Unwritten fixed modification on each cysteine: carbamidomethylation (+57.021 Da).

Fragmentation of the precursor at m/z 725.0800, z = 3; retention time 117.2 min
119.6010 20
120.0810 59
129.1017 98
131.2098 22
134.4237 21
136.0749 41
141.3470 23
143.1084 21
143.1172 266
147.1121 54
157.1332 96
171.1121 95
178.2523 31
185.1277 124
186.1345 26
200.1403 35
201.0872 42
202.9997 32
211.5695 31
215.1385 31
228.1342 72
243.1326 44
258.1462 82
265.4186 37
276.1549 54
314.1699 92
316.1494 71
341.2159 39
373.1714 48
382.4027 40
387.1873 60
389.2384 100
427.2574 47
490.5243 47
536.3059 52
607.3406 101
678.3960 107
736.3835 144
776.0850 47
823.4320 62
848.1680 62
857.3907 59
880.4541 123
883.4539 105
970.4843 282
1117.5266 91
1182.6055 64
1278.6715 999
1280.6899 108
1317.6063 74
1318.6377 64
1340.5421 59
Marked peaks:
136.0749 immonium Y
157.1332 a2
185.1277 b2
314.1699 b3
316.1494 int(LSD)
427.2574 b4
678.3960 y5
880.4541 y7
1278.6715 y11
Suggested sequence: LAELINIKPSTLSDYLNLR
Confidence: highly likely
Formula: C98H165N25O30; Calculated mass: 2172.2154 Da; Precursor error: +1.3 ppm; Intensity explained: 37%; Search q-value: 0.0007

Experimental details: The specimen is from Staphylococcus aureus. Proteins were subjected to digestion with trypsin. Instrument used: Orbitrap Fusion Lumos.